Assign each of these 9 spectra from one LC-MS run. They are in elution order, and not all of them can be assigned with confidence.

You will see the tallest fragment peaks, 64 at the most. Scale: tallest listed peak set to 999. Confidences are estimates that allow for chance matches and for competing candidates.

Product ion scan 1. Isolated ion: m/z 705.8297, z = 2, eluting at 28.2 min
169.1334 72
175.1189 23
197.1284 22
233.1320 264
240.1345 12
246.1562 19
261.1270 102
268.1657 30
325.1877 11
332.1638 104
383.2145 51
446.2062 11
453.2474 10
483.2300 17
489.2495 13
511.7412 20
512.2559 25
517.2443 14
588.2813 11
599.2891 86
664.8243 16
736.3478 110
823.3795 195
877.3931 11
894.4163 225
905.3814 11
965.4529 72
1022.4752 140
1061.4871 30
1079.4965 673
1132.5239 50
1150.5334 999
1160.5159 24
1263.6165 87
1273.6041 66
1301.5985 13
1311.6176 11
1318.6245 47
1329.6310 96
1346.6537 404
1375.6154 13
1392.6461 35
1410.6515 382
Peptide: M[+15.9949]IAGGAASHSEHAR
Probability: 0.99
Explained intensity: 82%
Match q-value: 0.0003
Annotated peaks:
1150.5334	y12
1079.4965	y11
1410.6515	p
233.1320	a2
894.4163	y8
823.3795	y7
1022.4752	y10
736.3478	y6
332.1638	b3
261.1270	b2
1263.6165	y13
599.2891	y5
965.4529	y9
383.2145	y3
1132.5239	y12-H2O
268.1657	b3-CH4SO
1061.4871	y11-H2O
512.2559	y4
175.1189	y1
197.1284	b2-CH4SO
511.7412	y10++
246.1562	y2
483.2300	y9++
517.2443	b6
489.2495	a6
446.2062	b5
588.2813	b7
325.1877	b4-CH4SO
877.3931	y8-NH3
453.2474	b6-CH4SO

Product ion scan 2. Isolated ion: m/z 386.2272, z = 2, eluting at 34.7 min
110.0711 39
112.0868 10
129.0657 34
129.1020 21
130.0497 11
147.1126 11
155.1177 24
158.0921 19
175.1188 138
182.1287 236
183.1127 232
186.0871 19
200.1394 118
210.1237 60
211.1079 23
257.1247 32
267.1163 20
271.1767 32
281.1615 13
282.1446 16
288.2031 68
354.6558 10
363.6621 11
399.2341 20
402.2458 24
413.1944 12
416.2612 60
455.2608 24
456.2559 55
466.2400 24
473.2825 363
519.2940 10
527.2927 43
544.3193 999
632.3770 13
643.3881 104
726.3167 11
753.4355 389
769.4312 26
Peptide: QVAGQLR
Probability: 0.99
Explained intensity: 67%
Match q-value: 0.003
Annotated peaks:
544.3193	y5
473.2825	y4
175.1188	y1
200.1394	a2
643.3881	y6
288.2031	y2
416.2612	y3
210.1237	b2-H2O
456.2559	y4-NH3
527.2927	y5-NH3
129.0657	internal AG
257.1247	internal AGQ
271.1767	a3
466.2400	b5-H2O
211.1079	b2-NH3
399.2341	y3-NH3
158.0921	y1-NH3
186.0871	internal GQ
282.1446	b3-NH3
281.1615	b3-H2O
112.0868	Imm-R-NH3

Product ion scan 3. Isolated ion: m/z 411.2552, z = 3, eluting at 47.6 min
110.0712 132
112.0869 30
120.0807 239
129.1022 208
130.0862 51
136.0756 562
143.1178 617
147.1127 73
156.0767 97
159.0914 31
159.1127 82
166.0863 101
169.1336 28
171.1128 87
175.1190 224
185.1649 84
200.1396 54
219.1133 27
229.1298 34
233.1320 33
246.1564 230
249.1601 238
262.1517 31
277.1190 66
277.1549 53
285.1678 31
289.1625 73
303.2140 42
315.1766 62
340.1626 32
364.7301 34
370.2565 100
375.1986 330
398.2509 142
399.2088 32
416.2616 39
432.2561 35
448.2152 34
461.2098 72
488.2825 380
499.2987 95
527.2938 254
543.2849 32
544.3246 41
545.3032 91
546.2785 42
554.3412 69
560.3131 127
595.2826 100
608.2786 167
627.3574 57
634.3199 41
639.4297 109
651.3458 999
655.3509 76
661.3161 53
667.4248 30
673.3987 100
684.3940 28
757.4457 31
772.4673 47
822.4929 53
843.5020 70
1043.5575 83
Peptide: KLFAVIQEKR
Probability: 0.90
Explained intensity: 12%
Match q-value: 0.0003
Annotated peaks:
120.0807	Imm-F
175.1190	y1
560.3131	y4
673.3987	y5
843.5020	y7
772.4673	y6
303.2140	y2
432.2561	y3
543.2849	y4-NH3
112.0869	Imm-R-NH3

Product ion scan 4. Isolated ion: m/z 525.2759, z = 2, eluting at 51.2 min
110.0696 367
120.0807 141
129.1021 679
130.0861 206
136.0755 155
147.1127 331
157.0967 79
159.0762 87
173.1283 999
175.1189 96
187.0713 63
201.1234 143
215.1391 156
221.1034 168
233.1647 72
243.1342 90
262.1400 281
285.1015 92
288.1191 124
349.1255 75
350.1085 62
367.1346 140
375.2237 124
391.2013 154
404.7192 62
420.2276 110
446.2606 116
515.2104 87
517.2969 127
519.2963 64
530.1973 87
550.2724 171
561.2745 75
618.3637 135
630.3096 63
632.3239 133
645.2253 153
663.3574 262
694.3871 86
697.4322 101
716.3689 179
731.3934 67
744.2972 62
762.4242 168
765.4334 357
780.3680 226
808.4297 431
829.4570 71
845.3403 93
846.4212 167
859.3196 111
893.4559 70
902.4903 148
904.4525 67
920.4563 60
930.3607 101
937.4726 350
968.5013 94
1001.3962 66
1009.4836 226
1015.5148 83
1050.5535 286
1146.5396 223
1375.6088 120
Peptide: GVIFQNPM[+15.9949]K
Probability: 0.98
Explained intensity: 20%
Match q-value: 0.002
Annotated peaks:
129.1021	a2
147.1127	y1
780.3680	y6
130.0861	y1-NH3
716.3689	y6-CH4SO
391.2013	y3
120.0807	Imm-F
157.0967	b2
829.4570	y7-CH4SO
893.4559	y7
Another precursor seems to contribute: SLDNHYDVDAALDK, 3+, precursor 525.91. Ions: b2 201.1234, y2 262.1400, y3 375.2237, y4 446.2606, y5 517.2969, y6 632.3239, y7 731.3934, b7 845.3403, y8 846.4212, y9 1009.4836, y10 1146.5396, y12 1375.6088

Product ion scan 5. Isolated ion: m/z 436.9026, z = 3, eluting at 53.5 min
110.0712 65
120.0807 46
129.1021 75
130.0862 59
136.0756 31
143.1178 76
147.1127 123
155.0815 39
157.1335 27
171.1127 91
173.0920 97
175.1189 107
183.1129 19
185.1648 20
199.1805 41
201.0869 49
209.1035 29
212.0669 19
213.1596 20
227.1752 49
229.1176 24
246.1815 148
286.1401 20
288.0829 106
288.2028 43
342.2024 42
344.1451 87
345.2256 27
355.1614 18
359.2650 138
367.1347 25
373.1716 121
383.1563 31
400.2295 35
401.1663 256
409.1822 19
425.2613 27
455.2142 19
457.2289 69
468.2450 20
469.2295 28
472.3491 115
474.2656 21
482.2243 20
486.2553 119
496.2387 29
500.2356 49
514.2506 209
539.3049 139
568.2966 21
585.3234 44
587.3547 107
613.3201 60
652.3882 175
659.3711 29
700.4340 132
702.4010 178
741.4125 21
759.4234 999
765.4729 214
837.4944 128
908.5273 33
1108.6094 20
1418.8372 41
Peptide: AEAEAHILEGLR
Probability: 0.99
Explained intensity: 24%
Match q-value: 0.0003
Annotated peaks:
401.1663	b4
700.4340	y6
837.4944	y7
373.1716	a4
175.1189	y1
587.3547	y5
173.0920	a2
110.0712	Imm-H
201.0869	b2
288.2028	y2
908.5273	y8
383.1563	b4-H2O
345.2256	y3
474.2656	y4
1108.6094	y10
409.1822	internal AEAH

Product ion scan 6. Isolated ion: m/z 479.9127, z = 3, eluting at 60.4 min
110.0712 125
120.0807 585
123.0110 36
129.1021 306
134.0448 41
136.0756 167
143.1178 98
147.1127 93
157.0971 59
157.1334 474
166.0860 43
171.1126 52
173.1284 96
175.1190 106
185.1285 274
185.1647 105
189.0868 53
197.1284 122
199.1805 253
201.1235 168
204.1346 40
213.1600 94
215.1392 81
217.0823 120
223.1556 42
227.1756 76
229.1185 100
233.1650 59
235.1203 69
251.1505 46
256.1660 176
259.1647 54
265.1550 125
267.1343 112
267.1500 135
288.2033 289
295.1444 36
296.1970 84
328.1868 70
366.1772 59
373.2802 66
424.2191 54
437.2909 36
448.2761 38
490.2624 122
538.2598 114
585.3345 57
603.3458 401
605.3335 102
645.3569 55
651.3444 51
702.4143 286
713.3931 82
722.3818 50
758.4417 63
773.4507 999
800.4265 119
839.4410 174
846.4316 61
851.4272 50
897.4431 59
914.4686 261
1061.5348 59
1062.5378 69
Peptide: GTSELVEALNGYGK
Probability: 0.90
Explained intensity: 11%
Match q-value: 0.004
Annotated peaks:
129.1021	y1-H2O
136.0756	Imm-Y
538.2598	y5
147.1127	y1
424.2191	y4
651.3444	y6
851.4272	y8
722.3818	y7
204.1346	y2
Another precursor seems to contribute: AIAVLSDLR, 2+, precursor 479.29. Ions: y1 175.1190, b2 185.1285, b3 256.1660, y2 288.2033, y4 490.2624, y5 603.3458, y6 702.4143, y7 773.4507

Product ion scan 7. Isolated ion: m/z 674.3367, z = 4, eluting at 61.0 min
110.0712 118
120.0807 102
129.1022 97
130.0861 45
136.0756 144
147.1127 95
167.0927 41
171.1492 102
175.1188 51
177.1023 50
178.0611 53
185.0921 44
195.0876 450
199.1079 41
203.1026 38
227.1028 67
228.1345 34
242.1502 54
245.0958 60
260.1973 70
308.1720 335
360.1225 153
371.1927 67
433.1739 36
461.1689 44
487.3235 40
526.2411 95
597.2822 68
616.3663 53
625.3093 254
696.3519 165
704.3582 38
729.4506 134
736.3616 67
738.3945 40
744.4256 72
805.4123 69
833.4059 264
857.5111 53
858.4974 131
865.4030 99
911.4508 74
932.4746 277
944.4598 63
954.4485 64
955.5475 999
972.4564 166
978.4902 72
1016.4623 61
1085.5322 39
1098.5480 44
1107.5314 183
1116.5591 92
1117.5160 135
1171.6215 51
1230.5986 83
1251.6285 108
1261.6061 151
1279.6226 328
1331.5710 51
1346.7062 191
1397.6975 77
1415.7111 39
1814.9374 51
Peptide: GHIPGAYHVPSYPM[+15.9949]DTPELEQVLK
Probability: 0.99
Explained intensity: 70%
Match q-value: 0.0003
Annotated peaks:
955.5475	y8
195.0876	b2
308.1720	b3
1279.6226	b12
932.4746	b9
833.4059	b8
625.3093	internal PGAYHV
696.3519	b7
360.1225	internal PM[+15.9949]D
1261.6061	b12-H2O
136.0756	Imm-Y
729.4506	y6
858.4974	y7
110.0712	Imm-H
1251.6285	a12
129.1022	y1-H2O
147.1127	y1
526.2411	internal PGAYH
1116.5591	b11
1397.6975	y12-H2O
260.1973	y2
805.4123	a8
227.1028	internal PE
245.0958	internal PM[+15.9949]
616.3663	y5
1171.6215	y10
130.0861	y1-NH3
1098.5480	b11-H2O
185.0921	internal PS
461.1689	internal PM[+15.9949]DT
167.0927	a2
199.1079	internal TP
487.3235	y4
1415.7111	y12
228.1345	internal QV
Another precursor seems to contribute: LQEIEGLEFDR, 2+, precursor 674.84. Ions: y1 175.1188, b2 242.1502, b3 371.1927, y6 736.3616, y7 865.4030, y8 978.4902, y9 1107.5314

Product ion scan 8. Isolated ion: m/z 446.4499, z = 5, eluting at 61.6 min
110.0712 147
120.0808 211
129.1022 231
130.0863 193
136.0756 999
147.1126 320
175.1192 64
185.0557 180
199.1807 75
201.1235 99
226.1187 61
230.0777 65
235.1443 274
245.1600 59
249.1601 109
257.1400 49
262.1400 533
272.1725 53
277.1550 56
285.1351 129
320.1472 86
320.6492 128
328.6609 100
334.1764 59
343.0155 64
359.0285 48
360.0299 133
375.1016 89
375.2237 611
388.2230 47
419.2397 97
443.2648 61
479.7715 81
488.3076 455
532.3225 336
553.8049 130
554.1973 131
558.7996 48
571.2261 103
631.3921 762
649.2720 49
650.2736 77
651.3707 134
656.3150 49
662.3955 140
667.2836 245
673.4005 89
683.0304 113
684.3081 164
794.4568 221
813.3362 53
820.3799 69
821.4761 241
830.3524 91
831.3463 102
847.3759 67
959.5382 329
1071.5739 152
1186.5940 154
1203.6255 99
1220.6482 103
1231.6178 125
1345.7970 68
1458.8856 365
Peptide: GWSPNDLLENLKAKPYVKR
Probability: 0.60
Annotated peaks:
136.0756	Imm-Y
1458.8856	y12
662.3955	y5
673.4005	y11++
1345.7970	y11
175.1192	y1
Another precursor seems to contribute: DNFHGLYLLDK, 3+, precursor 445.56. Ions: y1 147.1126, b2 230.0777, y2 262.1400, y3 375.2237, y4 488.3076, b5 571.2261, y5 651.3707, b6 684.3081, y7 821.4761, b7 847.3759

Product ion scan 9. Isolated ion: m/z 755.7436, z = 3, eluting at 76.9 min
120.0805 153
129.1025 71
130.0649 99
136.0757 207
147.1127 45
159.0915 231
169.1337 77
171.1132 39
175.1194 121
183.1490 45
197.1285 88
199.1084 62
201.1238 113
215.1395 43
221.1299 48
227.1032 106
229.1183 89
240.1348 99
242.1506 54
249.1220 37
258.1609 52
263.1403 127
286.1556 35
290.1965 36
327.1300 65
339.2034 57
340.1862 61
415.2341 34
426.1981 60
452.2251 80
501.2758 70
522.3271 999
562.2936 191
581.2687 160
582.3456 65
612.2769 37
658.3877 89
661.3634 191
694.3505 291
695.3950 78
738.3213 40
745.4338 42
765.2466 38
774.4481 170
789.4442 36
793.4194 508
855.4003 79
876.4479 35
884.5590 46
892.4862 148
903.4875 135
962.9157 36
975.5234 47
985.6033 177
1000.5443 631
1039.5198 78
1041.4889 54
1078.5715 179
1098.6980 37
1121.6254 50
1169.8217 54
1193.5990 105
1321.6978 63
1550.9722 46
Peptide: IGASFTIGEYILPELVSQTAR
Probability: 0.99
Explained intensity: 29%
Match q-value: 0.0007
Annotated peaks:
1000.5443	y9
136.0757	Imm-Y
562.2936	y5
661.3634	y6
774.4481	y7
120.0805	Imm-F
903.4875	y8
175.1194	y1
695.3950	y12++
1039.5198	b10
340.1862	internal LPE
242.1506	b3
171.1132	b2
876.4479	b9

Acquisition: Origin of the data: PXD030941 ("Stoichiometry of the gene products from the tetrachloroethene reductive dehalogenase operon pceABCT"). Protease for the digest: trypsin. Run on Orbitrap Exploris 480.